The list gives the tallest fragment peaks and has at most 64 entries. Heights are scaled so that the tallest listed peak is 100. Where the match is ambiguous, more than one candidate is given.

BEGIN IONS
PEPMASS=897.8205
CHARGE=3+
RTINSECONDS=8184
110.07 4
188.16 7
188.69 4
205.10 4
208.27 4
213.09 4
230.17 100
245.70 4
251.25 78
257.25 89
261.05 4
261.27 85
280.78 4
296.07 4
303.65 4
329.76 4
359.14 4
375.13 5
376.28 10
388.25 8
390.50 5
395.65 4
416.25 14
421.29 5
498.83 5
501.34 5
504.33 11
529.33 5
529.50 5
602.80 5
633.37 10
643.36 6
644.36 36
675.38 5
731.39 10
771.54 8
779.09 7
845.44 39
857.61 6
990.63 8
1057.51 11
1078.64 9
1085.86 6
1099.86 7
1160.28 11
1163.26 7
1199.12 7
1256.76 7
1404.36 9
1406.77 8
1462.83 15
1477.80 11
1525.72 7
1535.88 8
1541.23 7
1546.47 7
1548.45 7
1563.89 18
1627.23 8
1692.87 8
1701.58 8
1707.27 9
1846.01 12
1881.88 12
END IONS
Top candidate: [TMT6plex]-WLDSNPDATTEELK[TMT6plex]EQK[TMT6plex]
Reliability: 0.99
Close rivals: none in contention
Mods: a TMT 6/10/11-plex tag on the N-terminus, a TMT 6/10/11-plex tag on K14 and a TMT 6/10/11-plex tag on K17; Calculated mass: 2690.4372 Da; Error: +0.9 ppm; Share of listed intensity explained: 35%; Stretches of unproven order: P6-D7, T10-L13
Fragment assignments:
- 230.17: cleaved tag
- 376.28: y1
- 388.25: a1
- 416.25: b1
- 501.34: a2
- 504.33: y2
- 529.33: b2
- 633.37: y3
- 644.36: b3
- 731.39: b4
- 845.44: b5
- 990.63: y4
- 1057.51: b7
- 1462.83: y8
- 1563.89: y9

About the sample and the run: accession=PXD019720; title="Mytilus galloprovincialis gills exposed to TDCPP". The biological material was derived from Mytilus galloprovincialis. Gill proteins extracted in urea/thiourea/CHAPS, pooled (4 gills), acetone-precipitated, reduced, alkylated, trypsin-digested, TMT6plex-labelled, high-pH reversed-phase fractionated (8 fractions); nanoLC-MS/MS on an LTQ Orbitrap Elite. Recorded for this sample: run type: fraction series; material: gills; mixed conditions: control, solvent control (acetone) and TDCPP 10 µg/L at 7 and 28 days; extract: high pH reversed-phase peptide fraction; fraction: fraction 4. Proteolytic enzyme: trypsin. Instrument: LTQ Orbitrap Elite.